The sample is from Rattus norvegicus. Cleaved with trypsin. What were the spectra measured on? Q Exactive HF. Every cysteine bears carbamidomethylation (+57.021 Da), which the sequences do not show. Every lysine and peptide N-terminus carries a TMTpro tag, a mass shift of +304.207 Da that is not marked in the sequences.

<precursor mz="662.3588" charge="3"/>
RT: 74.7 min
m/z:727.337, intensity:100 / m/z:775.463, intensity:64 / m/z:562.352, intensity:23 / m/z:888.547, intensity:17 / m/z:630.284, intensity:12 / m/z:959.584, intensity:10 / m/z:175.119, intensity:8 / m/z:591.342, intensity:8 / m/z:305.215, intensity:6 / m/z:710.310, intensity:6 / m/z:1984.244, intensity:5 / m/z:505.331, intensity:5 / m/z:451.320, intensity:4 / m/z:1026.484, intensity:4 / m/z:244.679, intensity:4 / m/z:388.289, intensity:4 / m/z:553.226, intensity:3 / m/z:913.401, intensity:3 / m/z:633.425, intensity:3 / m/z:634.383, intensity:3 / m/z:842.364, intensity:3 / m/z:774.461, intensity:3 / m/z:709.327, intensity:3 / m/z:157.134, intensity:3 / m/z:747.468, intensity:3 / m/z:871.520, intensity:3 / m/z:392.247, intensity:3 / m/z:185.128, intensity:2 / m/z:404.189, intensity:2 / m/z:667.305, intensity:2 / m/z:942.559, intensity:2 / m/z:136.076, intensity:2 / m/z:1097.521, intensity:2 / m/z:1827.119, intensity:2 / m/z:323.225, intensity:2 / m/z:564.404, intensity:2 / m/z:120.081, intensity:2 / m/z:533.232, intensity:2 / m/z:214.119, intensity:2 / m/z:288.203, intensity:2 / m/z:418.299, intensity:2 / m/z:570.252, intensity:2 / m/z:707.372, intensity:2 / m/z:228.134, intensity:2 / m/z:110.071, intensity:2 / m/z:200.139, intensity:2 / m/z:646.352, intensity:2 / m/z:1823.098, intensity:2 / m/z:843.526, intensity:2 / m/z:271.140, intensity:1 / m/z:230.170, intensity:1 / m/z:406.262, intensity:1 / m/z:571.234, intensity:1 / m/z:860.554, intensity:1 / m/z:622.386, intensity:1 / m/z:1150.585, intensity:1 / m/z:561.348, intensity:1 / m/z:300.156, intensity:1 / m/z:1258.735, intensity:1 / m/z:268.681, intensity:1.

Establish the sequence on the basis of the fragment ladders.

A precursor at m/z 662.3588 with charge 3+ means a neutral mass of 1984.055 Da.

y ladder, read from the C-terminal end, beginning with water plus a proton (19.018):
y1 175.119: +156.101 = R
y3 404.189: +229.070 = possibly D + N (order not shown)
y4 533.232: +129.043 = E
y5 630.284: +97.052 = P
y6 727.337: +97.053 = P
y7 842.364: +115.027 = D
y8 913.401: +71.037 = A
y9 1026.484: +113.083 = L/I
y10 1097.521: +71.037 = A
Subtracting the last y ion from MH+: 887.54 = a gap, left open

b series, read from the N-terminus, starting from a proton (1.007):
b1 392.247: +391.240 = S with the terminal +304.21
b2 505.331: +113.084 = L/I
b3 562.352: +57.021 = G
b5 775.463: +213.111 = possibly G + R, or N + V (order not shown)
b6 888.547: +113.084 = L/I
b7 959.584: +71.037 = A
b ion 1258.735: +299.151 = possibly L/I + W (order not shown)

From these steps alone: SLG[213.111 Da]LALADPPE[229.070 Da]R. I and L are not distinguished.

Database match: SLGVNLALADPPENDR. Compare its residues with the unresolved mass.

213.111 = VN (calculated 213.111)
229.070 = ND (calculated 229.070)
Calculated mass 1984.055 Da; observed 1984.055 Da.

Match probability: 99%
Ion assignments:
- y6+, 727.337
- b5+, 775.463
- b3+, 562.352
- b6+, 888.547
- y5+, 630.284
- b7+, 959.584
- y1+, 175.119
- whole tag, 305.215
- y6-NH3+, 710.310
- b2+, 505.331
- y9+, 1026.484
- PPEND internal, 553.226
- y8+, 913.401
- y7+, 842.364
- y6-H2O+, 709.327
- LA-CO internal, 157.134
- a5+, 747.468
- b6-NH3+, 871.520
- b1+, 392.247
- LA internal, 185.128
- y3+, 404.189
- b7-NH3+, 942.559
- y10+, 1097.521
- y4+, 533.232
- VN internal, 214.119
- NL internal, 228.134
- NL-CO internal, 200.139
- GVN internal, 271.140
- a6+, 860.554
- LAD internal, 300.156
- b10+, 1258.735